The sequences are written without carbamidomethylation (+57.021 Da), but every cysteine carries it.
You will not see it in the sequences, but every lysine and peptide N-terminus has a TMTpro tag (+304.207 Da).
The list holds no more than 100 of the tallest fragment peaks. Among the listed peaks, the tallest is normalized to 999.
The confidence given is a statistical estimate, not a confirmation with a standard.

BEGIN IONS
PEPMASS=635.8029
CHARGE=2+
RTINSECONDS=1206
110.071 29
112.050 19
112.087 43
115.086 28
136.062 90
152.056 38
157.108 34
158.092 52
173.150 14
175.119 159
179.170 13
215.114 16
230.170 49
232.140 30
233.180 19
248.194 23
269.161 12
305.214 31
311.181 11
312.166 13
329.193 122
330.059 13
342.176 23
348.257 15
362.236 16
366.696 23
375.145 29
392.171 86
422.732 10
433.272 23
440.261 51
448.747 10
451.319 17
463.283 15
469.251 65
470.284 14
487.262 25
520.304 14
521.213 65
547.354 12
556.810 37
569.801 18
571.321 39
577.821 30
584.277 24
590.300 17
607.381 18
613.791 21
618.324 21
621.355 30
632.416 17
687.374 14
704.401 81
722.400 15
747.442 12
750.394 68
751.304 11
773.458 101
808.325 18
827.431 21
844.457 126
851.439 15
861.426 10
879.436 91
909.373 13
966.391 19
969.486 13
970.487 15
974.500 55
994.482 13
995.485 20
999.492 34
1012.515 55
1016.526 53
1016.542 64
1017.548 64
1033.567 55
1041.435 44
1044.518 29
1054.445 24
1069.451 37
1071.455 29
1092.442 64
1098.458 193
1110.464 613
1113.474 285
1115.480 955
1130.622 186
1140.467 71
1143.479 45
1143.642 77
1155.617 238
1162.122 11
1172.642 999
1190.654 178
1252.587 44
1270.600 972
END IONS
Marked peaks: 175.12 y1, 232.14 y2, 392.17 y3, 521.21 y4, 751.30 y6, 808.33 y7, 909.37 y8, 362.24 b1, 463.28 b2, 520.30 b3, 621.36 b4, 750.39 b5, 879.44 b6, 157.11 y1-H2O, 158.09 y1-NH3, 215.11 y2-NH3, 375.15 y3-NH3, 861.43 b6-H2O, 722.40 a5, 851.44 a6, 1270.60 precursor, 112.09 immonium R-NH3, 305.21 cleaved tag
Proposed sequence: GTGTEECGR (probable)
Formula: C43[13C]7H84N14[15N]2O20S
Error: -2.5 ppm
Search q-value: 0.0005
Protein's organism: Rattus norvegicus
Neutral mass: 1269.591 Da
Order taken from the database: none

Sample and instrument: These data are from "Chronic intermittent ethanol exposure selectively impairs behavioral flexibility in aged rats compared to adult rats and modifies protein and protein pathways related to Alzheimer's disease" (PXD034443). The sample was prepared from Rattus norvegicus. Recorded for this sample: material: hippocampus; time: aged (70 weeks old at start); extract: phosphopeptide enrichment; tmt mix: ethanol gavage and water gavage rats; fraction: 11. enzyme=trypsin. Instrument = Q Exactive HF.